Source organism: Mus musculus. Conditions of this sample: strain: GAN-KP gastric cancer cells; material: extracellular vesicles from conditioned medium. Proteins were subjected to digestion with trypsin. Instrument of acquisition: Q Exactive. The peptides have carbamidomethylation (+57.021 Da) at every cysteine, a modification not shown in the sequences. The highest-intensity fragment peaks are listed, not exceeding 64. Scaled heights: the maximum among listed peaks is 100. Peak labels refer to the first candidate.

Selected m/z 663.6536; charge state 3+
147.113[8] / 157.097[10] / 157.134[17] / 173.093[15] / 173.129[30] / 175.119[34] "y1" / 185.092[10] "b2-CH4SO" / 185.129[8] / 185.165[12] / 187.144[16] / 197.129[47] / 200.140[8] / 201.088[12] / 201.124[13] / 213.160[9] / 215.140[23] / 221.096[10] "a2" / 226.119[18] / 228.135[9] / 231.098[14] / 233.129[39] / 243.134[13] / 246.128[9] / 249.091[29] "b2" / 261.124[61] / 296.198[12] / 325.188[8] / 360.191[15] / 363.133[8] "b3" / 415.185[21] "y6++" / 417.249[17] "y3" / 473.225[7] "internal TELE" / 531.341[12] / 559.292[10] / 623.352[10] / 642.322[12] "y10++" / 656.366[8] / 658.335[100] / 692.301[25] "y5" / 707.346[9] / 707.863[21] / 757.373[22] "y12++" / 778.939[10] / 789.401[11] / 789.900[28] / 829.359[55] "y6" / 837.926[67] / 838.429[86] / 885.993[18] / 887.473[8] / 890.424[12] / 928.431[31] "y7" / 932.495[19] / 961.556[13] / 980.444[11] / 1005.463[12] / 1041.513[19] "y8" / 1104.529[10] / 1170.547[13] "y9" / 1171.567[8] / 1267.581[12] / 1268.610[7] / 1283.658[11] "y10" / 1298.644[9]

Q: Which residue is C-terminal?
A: R, that is, arginine.

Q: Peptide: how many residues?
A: It has 16 residues.

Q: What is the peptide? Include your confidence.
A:
#1 M[+15.9949]TNLTELELVHCDLER (prob. 99%)

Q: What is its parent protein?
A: Volume-regulated anion channel subunit LRRC8C (Lrrc8c, Q8R502), residues 588 to 603.

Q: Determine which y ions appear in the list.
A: y1, y3, y5, y6, y7, y8, y9, y10 and y12.

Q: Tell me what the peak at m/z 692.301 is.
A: m/z 692.301 is due to y5, that is, the last 5 residues (CDLER), charge 1+.

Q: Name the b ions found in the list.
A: b2 and b3.